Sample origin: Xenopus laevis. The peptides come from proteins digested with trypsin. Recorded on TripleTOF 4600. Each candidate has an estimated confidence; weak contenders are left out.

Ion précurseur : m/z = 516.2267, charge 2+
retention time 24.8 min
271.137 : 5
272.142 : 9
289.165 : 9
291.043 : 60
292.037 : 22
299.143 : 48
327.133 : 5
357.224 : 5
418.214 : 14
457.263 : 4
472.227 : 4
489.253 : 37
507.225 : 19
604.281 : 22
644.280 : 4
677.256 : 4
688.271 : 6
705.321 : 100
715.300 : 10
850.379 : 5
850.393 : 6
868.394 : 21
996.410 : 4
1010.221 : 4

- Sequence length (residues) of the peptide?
  A total of 8 residues.

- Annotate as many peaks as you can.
  272.142 -> y2-NH3+; 289.165 -> y2+; 299.143 -> a2+; 327.133 -> b2+; 418.214 -> y3+; 472.227 -> y4-NH3+; 489.253 -> y4+; 507.225 -> precursor-H2O++; 604.281 -> y5+; 705.321 -> y6+; 850.379 -> y7-H2O+; 868.394 -> y7+

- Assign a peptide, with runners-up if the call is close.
  YYTDAENR
Estimated confidence: confident, 99%
Other candidates: none close